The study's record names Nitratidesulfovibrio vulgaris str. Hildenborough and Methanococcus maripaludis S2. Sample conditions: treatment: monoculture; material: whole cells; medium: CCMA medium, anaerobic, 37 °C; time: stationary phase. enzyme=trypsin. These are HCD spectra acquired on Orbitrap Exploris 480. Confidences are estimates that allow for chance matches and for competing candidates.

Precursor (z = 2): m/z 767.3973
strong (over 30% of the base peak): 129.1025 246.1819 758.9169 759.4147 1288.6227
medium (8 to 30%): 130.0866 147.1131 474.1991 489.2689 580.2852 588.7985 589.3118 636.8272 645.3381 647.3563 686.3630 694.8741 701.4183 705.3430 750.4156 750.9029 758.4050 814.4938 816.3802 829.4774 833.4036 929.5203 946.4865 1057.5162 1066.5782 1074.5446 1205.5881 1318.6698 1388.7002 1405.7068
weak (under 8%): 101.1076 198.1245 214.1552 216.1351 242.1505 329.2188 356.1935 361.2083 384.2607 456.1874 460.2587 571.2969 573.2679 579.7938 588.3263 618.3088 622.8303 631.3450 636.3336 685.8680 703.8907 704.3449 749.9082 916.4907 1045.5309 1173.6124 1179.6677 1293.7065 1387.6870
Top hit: KSLMQLQSEGADVK
Confidence: 0.90
Share of listed intensity explained: 48% | Cleavages seen: 12 of 13 | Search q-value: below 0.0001 | Organism: Methanococcus maripaludis | Precursor neutral mass: 1532.780 Da
Fragment assignments:
a1: 101.11
y1-18: 129.10
y1-17: 130.09
y1: 147.11
b2-18: 198.12
internal-QL-28: 214.16
b2: 216.14
internal-QL: 242.15
y2: 246.18
b3: 329.22
y3: 361.21
b4: 460.26
y5: 489.27
b5-17: 571.30
b5: 588.33
y6: 618.31
y7: 705.34
p-18^2: 758.41
y8-17: 816.38
y8: 833.40
b8: 916.49
y9: 946.49
b9: 1045.53
y10-17: 1057.52
y10: 1074.54
b11: 1173.61
y11: 1205.59
b12: 1288.62
y12: 1318.67
b13: 1387.69
b13 13C: 1388.70
y13: 1405.71